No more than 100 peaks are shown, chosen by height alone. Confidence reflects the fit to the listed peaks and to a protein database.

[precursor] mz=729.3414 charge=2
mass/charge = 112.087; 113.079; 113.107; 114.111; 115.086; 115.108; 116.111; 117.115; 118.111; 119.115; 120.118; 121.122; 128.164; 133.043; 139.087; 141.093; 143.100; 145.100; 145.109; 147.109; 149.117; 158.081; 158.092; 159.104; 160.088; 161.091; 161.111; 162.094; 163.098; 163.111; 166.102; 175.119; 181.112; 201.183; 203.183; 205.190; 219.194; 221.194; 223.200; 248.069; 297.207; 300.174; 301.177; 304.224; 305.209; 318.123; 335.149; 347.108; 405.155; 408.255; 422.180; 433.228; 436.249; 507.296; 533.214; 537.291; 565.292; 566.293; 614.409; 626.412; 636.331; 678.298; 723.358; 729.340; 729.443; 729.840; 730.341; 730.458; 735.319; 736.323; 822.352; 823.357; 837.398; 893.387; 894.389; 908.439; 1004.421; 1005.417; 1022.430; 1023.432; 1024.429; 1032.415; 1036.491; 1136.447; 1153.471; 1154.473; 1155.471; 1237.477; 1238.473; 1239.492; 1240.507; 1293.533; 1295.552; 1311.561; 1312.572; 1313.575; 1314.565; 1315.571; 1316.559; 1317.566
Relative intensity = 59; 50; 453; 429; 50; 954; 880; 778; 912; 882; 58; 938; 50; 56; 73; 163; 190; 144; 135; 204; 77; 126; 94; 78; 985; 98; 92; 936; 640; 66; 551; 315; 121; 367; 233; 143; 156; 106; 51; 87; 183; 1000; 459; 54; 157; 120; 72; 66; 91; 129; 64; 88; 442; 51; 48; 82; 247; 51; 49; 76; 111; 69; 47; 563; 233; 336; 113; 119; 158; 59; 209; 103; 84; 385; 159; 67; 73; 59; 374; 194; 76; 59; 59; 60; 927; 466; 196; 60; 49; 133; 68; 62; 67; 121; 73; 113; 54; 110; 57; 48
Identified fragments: 175.12 = y1 +R; 335.15 = y2 +C[+57.0215]; 422.18 = y3 +S; 678.30 = y6 +GAQ; 735.32 = y7 +G; 822.35 = y8 +S; 893.39 = y9 +A; 1022.43 = y10 +E; 436.25 = b1 +[+304.2054]-M; 565.29 = b2 +E; 636.33 = b3 +A; 723.36 = b4 +S; 837.40 = b6 +GG; 908.44 = b7 +A; 1036.49 = b8 +Q; 158.09 = y1-NH3; 318.12 = y2-NH3; 405.16 = y3-NH3; 533.21 = y4-NH3; 1004.42 = y10-H2O; 408.26 = a1; 537.29 = a2; 729.34 = prec 2+; 112.09 = imm R-NH3; 133.04 = imm C(cam); 113.11 = reporter; 114.11 = reporter; 115.11 = reporter; 116.11 = reporter; 117.12 = reporter; 118.11 = reporter; 119.12 = reporter; 120.12 = reporter; 121.12 = reporter; 566.29 = b2 iso1; 729.84 = prec 2+ iso1; 730.34 = prec 2+ iso2; 736.32 = y7 iso1; 823.36 = y8 iso1; 894.39 = y9 iso1; 1005.42 = y10-H2O iso1; 1023.43 = y10 iso1; 1024.43 = y10 iso2
Match: [+304.2054]-MEASGGAQSC[+57.0215]R
Reliability: 99%
Alternative assignments: none found
Molecular formula: C49[13C]7H96N19[15N]O21S2
Monoisotopic mass: 1456.6706 Da
Error: -1.6 ppm
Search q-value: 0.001
Precursor neutral mass: 1456.668 Da
Stretches of unproven order: none

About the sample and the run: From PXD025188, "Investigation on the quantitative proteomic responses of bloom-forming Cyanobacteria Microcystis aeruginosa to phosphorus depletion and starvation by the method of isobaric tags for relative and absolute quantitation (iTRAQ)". The origin of the sample is Microcystis aeruginosa. The sample: strain: FACHB-905; material: cells; medium: BG-11 with varied phosphorus; time: 7 days; mixed conditions: phosphorus 5.4 mg/L (2 replicates), 0.054 mg/L (3 replicates), 0 mg/L (3 replicates); fraction: SCX fraction 6. The protease here was trypsin. MS2 spectra: HCD, acquired on Q Exactive HF.